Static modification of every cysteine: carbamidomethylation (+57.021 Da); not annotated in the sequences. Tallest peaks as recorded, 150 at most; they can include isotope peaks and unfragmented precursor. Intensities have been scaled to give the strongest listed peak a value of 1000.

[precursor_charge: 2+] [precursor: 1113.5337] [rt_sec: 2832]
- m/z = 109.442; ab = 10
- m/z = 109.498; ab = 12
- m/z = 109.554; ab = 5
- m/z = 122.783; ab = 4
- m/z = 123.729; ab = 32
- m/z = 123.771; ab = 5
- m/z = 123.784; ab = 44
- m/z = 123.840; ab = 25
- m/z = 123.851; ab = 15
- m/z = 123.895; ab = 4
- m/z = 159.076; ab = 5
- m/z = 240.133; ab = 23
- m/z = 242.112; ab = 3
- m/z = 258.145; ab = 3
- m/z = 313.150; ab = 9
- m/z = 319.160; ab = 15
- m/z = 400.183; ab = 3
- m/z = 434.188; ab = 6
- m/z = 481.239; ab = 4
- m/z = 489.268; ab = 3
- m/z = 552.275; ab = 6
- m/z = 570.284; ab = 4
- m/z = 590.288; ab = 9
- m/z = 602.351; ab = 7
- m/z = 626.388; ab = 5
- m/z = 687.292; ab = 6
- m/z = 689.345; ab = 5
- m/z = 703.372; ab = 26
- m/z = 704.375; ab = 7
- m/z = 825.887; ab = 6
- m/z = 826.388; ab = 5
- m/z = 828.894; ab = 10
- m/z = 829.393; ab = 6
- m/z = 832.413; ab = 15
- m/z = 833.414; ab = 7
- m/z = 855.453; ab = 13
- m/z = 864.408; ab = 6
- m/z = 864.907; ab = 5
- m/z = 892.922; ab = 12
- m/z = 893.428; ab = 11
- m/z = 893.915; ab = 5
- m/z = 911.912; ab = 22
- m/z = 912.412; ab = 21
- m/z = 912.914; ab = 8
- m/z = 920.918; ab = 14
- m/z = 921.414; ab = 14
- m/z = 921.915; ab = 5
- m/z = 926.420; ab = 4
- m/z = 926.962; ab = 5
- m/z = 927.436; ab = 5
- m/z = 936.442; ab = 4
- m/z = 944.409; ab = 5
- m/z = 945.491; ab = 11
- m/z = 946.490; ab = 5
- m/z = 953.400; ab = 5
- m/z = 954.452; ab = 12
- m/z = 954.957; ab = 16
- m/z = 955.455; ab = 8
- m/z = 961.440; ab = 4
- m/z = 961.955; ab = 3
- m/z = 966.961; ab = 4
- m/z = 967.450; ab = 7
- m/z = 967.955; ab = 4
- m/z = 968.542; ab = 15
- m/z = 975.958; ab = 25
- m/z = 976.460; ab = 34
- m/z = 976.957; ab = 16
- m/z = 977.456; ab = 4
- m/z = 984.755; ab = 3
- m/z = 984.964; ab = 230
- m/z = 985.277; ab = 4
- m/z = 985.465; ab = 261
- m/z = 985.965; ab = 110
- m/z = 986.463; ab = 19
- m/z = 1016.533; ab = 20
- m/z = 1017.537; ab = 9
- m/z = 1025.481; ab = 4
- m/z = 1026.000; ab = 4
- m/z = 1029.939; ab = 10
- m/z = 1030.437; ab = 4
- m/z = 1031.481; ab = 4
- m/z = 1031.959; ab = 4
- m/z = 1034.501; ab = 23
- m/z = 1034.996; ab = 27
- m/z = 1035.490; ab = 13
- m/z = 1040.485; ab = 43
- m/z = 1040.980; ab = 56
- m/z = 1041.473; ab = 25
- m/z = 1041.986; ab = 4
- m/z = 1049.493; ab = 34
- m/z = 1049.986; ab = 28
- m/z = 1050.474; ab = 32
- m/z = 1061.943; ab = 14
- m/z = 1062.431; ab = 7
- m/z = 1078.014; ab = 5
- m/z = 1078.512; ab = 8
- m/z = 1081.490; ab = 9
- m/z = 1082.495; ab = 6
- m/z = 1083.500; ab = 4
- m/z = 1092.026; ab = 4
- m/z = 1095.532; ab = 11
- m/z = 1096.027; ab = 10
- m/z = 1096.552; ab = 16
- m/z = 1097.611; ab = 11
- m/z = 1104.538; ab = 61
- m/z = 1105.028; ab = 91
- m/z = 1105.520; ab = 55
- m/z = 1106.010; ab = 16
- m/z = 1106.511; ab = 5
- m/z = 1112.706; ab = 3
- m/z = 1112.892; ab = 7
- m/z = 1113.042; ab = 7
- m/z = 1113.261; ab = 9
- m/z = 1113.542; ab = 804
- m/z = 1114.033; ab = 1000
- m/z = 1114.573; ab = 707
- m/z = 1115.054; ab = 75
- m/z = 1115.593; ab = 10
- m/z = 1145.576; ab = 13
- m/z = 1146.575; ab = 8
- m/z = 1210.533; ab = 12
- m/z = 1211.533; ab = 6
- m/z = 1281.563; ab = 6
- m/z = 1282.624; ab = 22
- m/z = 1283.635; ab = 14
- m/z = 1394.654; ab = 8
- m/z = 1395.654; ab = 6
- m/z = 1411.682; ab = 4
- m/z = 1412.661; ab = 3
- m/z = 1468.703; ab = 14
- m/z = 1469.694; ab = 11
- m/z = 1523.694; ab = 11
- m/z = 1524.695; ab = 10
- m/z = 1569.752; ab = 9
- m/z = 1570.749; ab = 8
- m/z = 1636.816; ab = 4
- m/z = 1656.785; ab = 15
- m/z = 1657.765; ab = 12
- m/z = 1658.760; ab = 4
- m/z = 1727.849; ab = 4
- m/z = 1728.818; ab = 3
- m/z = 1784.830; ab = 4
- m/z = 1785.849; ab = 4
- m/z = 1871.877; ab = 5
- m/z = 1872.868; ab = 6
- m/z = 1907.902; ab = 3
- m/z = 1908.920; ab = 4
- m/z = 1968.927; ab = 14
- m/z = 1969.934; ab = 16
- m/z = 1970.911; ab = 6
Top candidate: ASVPSGASTGEHEALELRDGDK
P(correct): 0.99
Other possibilities: -
Molecular formula: C91H148N28O37; Calculated mass: 2225.0560 Da; Precursor mass error: -1.4 ppm; Explained intensity: 34%; Bond coverage: 20 of 21; Order taken from the database: G20-D21
Interpreted peaks:
159.076	b2
240.133	b3-H2O
242.112	internal-PSG
258.145	b3
313.150	internal-PSGA
319.160	y3
400.183	internal-PSGAS
434.188	y4
481.239	b6-H2O
552.275	b7-H2O
570.284	b7
590.288	y5
703.372	y6
704.375	y6 13C
828.894	y15++
829.393	y15++ 13C
832.413	y7
833.414	y7 13C
864.408	y16++
864.907	y16++ 13C
892.922	y17++
893.428	y17++ 13C
926.420	b11-H2O
927.436	y18-H2O++
936.442	y18++
945.491	y8
946.490	y8 13C
954.452	b19++
954.957	b19++ 13C
955.455	b19++ 13C2
975.958	y19-H2O++
976.460	y19-NH3++
976.957	y19-NH3++ 13C
977.456	y19-NH3++ 13C2
984.964	y19++
985.465	y19++ 13C
985.965	y19++ 13C2
986.463	y19++ 13C3
1016.533	y9
1017.537	y9 13C
1025.481	y20-H2O++
1031.481	b21-H2O++
1031.959	b21-NH3++
1034.501	y20++
1034.996	y20++ 13C
1035.490	y20++ 13C2
1040.485	b21++
1040.980	b21++ 13C
1041.473	b21++ 13C2
1078.014	y21++
1078.512	y21++ 13C
1081.490	b12
1082.495	b12 13C
1083.500	b12 13C2
1104.538	prec-H2O++
1105.028	prec-NH3++
1105.520	prec-NH3++ 13C
1145.576	y10
1146.575	y10 13C
1210.533	b13
1211.533	b13 13C
1281.563	b14
1282.624	y11
1283.635	y11 13C
1394.654	b15
1395.654	b15 13C
1411.682	y12
1468.703	y13
1469.694	y13 13C
1523.694	b16
1524.695	b16 13C
1569.752	y14
1570.749	y14 13C
1656.785	y15
1784.830	y17
1871.877	y18
1872.868	y18 13C
1907.902	b19
1908.920	b19 13C
1968.927	y19
1969.934	y19 13C

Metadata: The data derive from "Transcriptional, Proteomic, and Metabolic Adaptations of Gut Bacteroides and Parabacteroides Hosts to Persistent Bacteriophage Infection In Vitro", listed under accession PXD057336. The proteins underwent trypsin digestion. Run on Orbitrap Exploris 480, fragmented with HCD.